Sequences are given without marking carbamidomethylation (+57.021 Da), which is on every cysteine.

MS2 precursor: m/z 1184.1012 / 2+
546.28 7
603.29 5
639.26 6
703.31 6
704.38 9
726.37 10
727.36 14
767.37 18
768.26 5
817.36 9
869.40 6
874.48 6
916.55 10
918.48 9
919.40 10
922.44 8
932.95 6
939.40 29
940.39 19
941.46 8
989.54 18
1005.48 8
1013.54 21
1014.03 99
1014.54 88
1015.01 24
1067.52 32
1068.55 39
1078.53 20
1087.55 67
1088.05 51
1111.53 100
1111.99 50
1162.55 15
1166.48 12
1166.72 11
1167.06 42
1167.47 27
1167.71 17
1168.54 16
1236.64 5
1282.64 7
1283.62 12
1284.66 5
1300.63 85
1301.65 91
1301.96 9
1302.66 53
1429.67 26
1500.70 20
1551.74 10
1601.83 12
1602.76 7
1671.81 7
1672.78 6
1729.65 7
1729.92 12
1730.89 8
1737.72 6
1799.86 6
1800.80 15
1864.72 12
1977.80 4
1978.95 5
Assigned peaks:
| m/z | ion |
|---|---|
| 703.31 | y6 |
| 817.36 | y7 |
| 918.48 | y8 |
| 1300.63 | y12 |
| 1671.81 | y16 |
| 1799.86 | y18 |
| 1087.55 | y21++ |
| 639.26 | b6 |
| 767.37 | b8 |
| 939.40 | b10 |
| 1067.52 | b11 |
| 1111.53 | b22++ |
| 1014.54 | y9-NH3 |
| 1282.64 | y12-H2O |
| 1283.62 | y12-NH3 |
| 1013.54 | y9-H2O or y20++ |
| 768.26 | b8 isotope |
| 940.39 | b10 isotope |
| 1284.66 | y12-NH3 isotope |
| 1672.78 | y16 isotope |
Candidate peptides:
1. GHFPEAGATAKPATLTNAQLEDK	almost certain, 99%
Calculated mass: 2366.1866 Da
Mass error: +0.5 ppm
Matched intensity: 38%
Backbone bonds with an ion: 11 of 22
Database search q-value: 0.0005
Protein match: Thiol peroxidase (tpx, A0A1E7YY68)
Protein positions: 14-36
Species: Acidithiobacillus caldus
Measured neutral mass: 2366.188 Da
Order not shown by the fragments: G1-H2, F3-E5, T9-A10, P12-L15, A18-D22

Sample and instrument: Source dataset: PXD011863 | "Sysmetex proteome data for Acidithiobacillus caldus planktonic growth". The material is from Acidithiobacillus caldus. Experimental condition: material: planktonic cells. The peptides result from digestion with trypsin. Analysis was carried out on LTQ Orbitrap Elite. Low-resolution MS/MS; allow 0.5 m/z on fragment masses.